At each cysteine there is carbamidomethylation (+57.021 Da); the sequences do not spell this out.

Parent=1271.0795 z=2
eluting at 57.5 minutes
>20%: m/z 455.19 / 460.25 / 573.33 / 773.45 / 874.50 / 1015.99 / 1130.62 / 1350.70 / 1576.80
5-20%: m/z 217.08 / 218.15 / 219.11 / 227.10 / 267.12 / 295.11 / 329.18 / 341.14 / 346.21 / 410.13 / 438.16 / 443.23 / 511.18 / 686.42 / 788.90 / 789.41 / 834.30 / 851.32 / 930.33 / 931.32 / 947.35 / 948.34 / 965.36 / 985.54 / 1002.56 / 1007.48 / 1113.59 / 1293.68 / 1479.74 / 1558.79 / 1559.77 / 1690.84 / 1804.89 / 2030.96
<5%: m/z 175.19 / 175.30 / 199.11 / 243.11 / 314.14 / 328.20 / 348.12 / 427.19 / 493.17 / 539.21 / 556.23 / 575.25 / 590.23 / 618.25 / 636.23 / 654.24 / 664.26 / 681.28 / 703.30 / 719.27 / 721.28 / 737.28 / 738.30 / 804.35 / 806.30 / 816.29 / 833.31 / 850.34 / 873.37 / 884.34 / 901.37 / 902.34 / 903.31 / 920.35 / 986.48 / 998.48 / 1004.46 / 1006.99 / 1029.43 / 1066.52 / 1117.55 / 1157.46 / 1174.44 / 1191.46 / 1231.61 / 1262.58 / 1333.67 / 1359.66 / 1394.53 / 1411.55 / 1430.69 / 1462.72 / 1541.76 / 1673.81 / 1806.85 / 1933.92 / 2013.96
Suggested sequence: YMDTPENNPEGYQQTSLLNQAK
Estimated probability: 0.99
Also possible: n/a
Modified residues: none | Mass error: -1.8 ppm | Cleavages seen: 19 of 21 | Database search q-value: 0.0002 | Protein: Dipeptidyl peptidase IV (PBR_2849, D8DT96) | Residues: 607-628 | Observed mass: 2540.144 Da | Order taken from the database: Y1-M2, A21-K22
Peak identities:
- y14, 1576.80
- y12, 1350.70
- y4, 460.25
- y18^2, 1015.99
- y5, 573.33
- y8, 874.50
- y10, 1130.62
- int. PENN, 455.19
- y7, 773.45
- y9, 1002.56
- y15, 1690.84
- b8-NH3, 948.34
- int. PEN, 341.14
- y14-NH3, 1559.77
- b8, 965.36
- y6, 686.42
- y11, 1293.68
- y18, 2030.96
- y10-NH3, 1113.59
- a2, 267.12
- y18-NH3^2, 1007.48
- b4, 511.18
- y16, 1804.89
- int. PE, 227.10
- y13, 1479.74
- y14^2, 788.90
- y9-NH3, 985.54
- y3, 346.21
- y2, 218.15
- b2, 295.11
- b8-H2O, 947.35
- b7, 851.32
- y14-H2O, 1558.79
- y4-NH3, 443.23
- y3-NH3, 329.18
- int. DT, 217.08
- b7-NH3, 834.30
- int. PENNPE, 681.28
- y15-NH3, 1673.81
- y19^2, 1066.52
- b6, 737.28
- int. PEGYQQ, 703.30
- y3-H2O, 328.20
- y12-NH3, 1333.67
- precursor-NH3^2, 1262.58
- int. TP, 199.11
- int. PEGYQ, 575.25
- y17, 1933.92
- y18-NH3, 2013.96
- b7-H2O, 833.31
- y18-H2O^2, 1006.99
- int. MDT, 348.12
- b6-H2O, 719.27
- int. NQ, 243.11
- b10-NH3, 1174.44
- b12, 1411.55
- b12-NH3, 1394.53
- int. NQA, 314.14
- b10, 1191.46
- b5-H2O, 590.23
- y13-NH3, 1462.72
- b4-H2O, 493.17

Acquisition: Organism(s): Segatella baroniae B14. Experimental condition: strain: B14; material: cells; medium: M2-B. Protease for the digest: trypsin. Peptides were fragmented with HCD and the spectra were recorded on Q Exactive HF.